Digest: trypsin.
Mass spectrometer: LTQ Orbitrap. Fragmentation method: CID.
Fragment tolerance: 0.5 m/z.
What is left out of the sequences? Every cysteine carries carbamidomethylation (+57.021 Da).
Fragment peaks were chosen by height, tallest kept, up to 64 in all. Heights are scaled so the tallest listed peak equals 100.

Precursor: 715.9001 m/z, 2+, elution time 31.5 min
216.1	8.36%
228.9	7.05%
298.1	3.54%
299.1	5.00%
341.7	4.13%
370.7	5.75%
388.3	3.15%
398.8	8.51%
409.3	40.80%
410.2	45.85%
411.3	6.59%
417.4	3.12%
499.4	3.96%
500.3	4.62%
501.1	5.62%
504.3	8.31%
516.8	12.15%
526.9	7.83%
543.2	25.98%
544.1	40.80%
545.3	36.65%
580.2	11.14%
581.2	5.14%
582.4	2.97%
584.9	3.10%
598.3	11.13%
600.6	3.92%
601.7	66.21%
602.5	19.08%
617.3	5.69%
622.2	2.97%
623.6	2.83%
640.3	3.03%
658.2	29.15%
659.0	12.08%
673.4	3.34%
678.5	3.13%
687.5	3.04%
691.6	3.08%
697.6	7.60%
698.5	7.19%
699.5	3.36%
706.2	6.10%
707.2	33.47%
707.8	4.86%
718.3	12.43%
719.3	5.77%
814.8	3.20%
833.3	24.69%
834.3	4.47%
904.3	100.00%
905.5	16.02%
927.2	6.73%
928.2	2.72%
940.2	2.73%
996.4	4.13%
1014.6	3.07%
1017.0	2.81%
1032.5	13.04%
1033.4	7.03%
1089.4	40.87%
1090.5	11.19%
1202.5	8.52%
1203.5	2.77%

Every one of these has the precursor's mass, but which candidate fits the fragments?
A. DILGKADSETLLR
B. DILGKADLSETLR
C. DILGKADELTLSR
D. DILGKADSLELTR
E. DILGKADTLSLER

The answer is E. Series b and y, matched ions: 16 for A, 16 for B, 17 for C, 16 for D and 21 for E.

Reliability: 0.99
Peak identities: b2 (228.9), y4 (504.3), y9++ (516.8), b6-H2O (580.2), b6 (598.3), y11++ (601.7), y5 (617.3), y12++ (658.2), y6 (718.3), y6 isotope (719.3), y7 (833.3), y7 isotope (834.3), y8 (904.3), y8 isotope (905.5), b10-H2O (996.4), y9 (1032.5), y9 isotope (1033.4), y10 (1089.4), y10 isotope (1090.5), y11 (1202.5), y11 isotope (1203.5)